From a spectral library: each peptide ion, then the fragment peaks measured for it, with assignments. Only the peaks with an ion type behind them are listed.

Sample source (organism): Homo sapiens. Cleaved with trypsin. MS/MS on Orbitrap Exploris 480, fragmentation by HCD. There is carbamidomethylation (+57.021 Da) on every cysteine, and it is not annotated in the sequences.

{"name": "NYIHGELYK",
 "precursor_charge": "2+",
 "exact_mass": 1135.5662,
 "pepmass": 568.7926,
 "mzs": [1022.528, 990.472, 962.477, 859.468, 827.405, 799.407, 746.383, 728.374, 714.321, 697.299, 609.325, 560.279, 552.308, 528.258, 511.768, 500.261, 437.214, 430.237, 423.264, 391.199, 373.696, 324.128, 310.177, 300.154, 278.114, 261.087, 250.119, 187.071, 159.077, 147.113, 136.076, 130.087, 129.102, 110.071],
 "intensities": [4, 8, 3, 55, 18, 5, 100, 6, 17, 3, 50, 17, 5, 9, 11, 3, 17, 20, 7, 22, 24, 6, 15, 5, 52, 4, 92, 6, 5, 29, 61, 16, 23, 22],
 "annotation": ["y8", "b8", "a8", "y7", "b7", "a7", "y6", "y6-H2O", "b6", "b6-NH3", "y5", "precursor-NH3^2+", "y4", "b4", "y8^2+", "a4", "int. IHGE", "y7^2+", "y3", "b3", "y6^2+", "int. HGE", "y2", "int. GEL", "b2", "b2-NH3", "a2", "int. GE", "int. GE-CO", "y1", "Y immonium", "y1-NH3", "y1-H2O", "H immonium"]}
Estimated confidence: firm, 99%

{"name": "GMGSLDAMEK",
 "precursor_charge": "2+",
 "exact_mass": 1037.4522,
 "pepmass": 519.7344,
 "mzs": [850.401, 832.391, 793.374, 706.348, 593.261, 478.235, 407.200, 276.156, 246.090, 189.069, 161.075, 147.113, 130.087, 129.103],
 "intensities": [100, 9, 13, 19, 24, 14, 7, 7, 5, 24, 54, 8, 4, 9],
 "annotation": ["y8", "y8-H2O", "y7", "y6", "y5", "y4", "y3", "y2", "b3", "b2", "a2", "y1", "y1-NH3", "y1-H2O"]}
Estimated confidence: firm, 99%

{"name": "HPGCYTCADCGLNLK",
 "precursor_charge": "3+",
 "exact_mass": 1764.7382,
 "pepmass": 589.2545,
 "mzs": [1062.391, 1050.478, 1033.435, 947.358, 890.437, 876.317, 873.429, 819.407, 801.398, 716.282, 704.380, 698.272, 615.235, 587.243, 544.345, 487.328, 452.171, 374.241, 358.643, 357.213, 352.693, 349.641, 347.103, 260.198, 235.121, 147.113, 136.076, 133.043, 130.087, 129.103, 110.071],
 "intensities": [10, 34, 9, 12, 61, 22, 14, 92, 10, 42, 62, 40, 38, 11, 59, 11, 42, 22, 27, 11, 17, 26, 11, 13, 35, 23, 100, 72, 12, 19, 36],
 "annotation": ["b9", "y9", "y9-NH3", "b8", "y8", "b7", "y8-NH3", "y7", "y7-H2O", "b6", "y6", "b6-H2O", "b5", "a5", "y5", "y4", "b4", "y3", "b6^2+", "y3-NH3", "y6^2+", "b6-H2O^2+", "int. CAD", "y2", "b2", "y1", "Y immonium", "C(cam) immonium", "y1-NH3", "y1-H2O", "H immonium"]}
Estimated confidence: firm, 99%